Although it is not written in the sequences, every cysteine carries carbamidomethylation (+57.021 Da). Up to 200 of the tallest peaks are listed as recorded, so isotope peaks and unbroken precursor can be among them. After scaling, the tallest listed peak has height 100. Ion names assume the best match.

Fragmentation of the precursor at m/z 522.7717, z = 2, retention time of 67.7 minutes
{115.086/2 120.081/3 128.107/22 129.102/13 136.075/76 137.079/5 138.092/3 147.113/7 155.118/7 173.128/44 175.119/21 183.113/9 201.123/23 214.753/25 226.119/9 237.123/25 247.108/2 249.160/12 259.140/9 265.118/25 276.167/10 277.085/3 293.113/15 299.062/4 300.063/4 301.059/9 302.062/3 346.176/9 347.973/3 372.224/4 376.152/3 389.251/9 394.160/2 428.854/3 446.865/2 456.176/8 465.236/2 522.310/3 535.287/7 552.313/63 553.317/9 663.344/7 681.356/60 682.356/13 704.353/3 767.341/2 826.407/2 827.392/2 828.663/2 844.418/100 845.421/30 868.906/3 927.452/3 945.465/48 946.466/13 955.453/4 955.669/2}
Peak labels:
* 175.12 = y1 +R
* 276.17 = y2 +T
* 389.25 = y3 +L
* 552.31 = y4 +Y
* 681.36 = y5 +E
* 844.42 = y6 +Y
* 945.47 = y7 +T
* 201.12 = b2 +VT
* 259.14 = y2-17
* 372.22 = y3-17
* 535.29 = y4-17
* 663.34 = y5-18
* 826.41 = y6-18
* 827.39 = y6-17
* 927.45 = y7-18
* 183.11 = b2-18
* 346.18 = b3-18
* 173.13 = a2
* 237.12 = int TY-28
* 247.11 = int TY-18
* 265.12 = int TY
* 293.11 = int YE
* 376.15 = int TYE-18
* 394.16 = int TYE
* 456.18 = int YEY
* 136.08 = immonium Y
* 137.08 = immonium Y iso1
* 553.32 = y4 iso1
* 682.36 = y5 iso1
* 845.42 = y6 iso1
* 946.47 = y7 iso1
Candidates:
1. VTYEYLTR (0.99)
Formula: C48H73N11O15
Calculated monoisotopic mass: 1043.5288 Da
Mass error: +0.1 ppm
Intensity explained: 81%
Bond coverage: 7 of 7
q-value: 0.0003
Source protein: DNA gyrase subunit B (gyrB, B9L737)
Residues: 350-357
Order taken from the database: none

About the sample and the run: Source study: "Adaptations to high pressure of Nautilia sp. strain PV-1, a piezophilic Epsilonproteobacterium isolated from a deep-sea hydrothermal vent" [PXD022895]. The sample material stems from Nautilia sp. PV-1. Recorded for this sample: strain: PV-1; material: cells; genome: NZ_CP026530. The digestion used trypsin. For these measurements the instrument was Q Exactive HF.